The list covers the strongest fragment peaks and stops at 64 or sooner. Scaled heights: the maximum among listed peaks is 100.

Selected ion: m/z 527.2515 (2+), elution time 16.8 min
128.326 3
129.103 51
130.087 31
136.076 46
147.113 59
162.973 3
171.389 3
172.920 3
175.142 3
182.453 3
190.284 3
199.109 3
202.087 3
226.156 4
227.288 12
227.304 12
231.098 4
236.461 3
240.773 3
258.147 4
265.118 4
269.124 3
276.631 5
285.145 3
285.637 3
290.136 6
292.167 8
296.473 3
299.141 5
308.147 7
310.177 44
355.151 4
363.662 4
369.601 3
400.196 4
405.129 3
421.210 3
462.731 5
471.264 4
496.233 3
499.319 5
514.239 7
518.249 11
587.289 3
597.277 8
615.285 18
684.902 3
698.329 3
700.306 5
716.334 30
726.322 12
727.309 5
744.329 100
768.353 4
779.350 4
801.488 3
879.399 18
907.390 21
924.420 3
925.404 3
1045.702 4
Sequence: ERNNTEYK
Estimated probability: 0.99
Modifications: none | Molecular formula: C43H68N14O17 | Monoisotopic mass: 1052.4887 Da | Intensity explained: 79% | Bond coverage: 7 of 7 | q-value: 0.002 | Protein: Small ribosomal subunit protein eS7z (RPS7A, Q9C514) | Location: 159-166 | Taxon: Arabidopsis thaliana | Observed mass: 1052.488 Da
Marked peaks:
128.326 3 n/a
129.103 51 y1-H2O
130.087 31 y1-NH3
136.076 46 imm. Y
147.113 59 y1
162.973 3 n/a
171.389 3 n/a
172.920 3 n/a
175.142 3 n/a
182.453 3 n/a
190.284 3 n/a
199.109 3 n/a
202.087 3 n/a
226.156 4 n/a
227.288 12 n/a
227.304 12 n/a
231.098 4 internal TE
236.461 3 n/a
240.773 3 n/a
258.147 4 n/a
265.118 4 n/a
269.124 3 b2-NH3
276.631 5 n/a
285.145 3 n/a
285.637 3 n/a
290.136 6 n/a
292.167 8 y2-H2O
296.473 3 n/a
299.141 5 b5-H2O 2+
308.147 7 b5 2+
310.177 44 y2
355.151 4 n/a
363.662 4 b6-H2O 2+
369.601 3 n/a
400.196 4 b3
405.129 3 n/a
421.210 3 y3-H2O
462.731 5 y7 2+
471.264 4 n/a
496.233 3 b4-H2O
499.319 5 n/a
514.239 7 b4
518.249 11 precursor-H2O 2+
587.289 3 a5
597.277 8 b5-H2O
615.285 18 b5
684.902 3 n/a
698.329 3 n/a
700.306 5 n/a
716.334 30 a6
726.322 12 b6-H2O
727.309 5 b6-NH3
744.329 100 b6
768.353 4 y6
779.350 4 n/a
801.488 3 n/a
879.399 18 a7
907.390 21 b7
924.420 3 n/a
925.404 3 n/a
1045.702 4 n/a

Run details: Origin (species): Arabidopsis thaliana. Recorded for this sample: strain: Col-0; material: seedlings, 7-day-old; extract: streptavidin pull-down of biotinylated proteins, on-bead trypsin digest. The peptides result from digestion with trypsin. MS2 spectra: HCD, acquired on Orbitrap Exploris 480.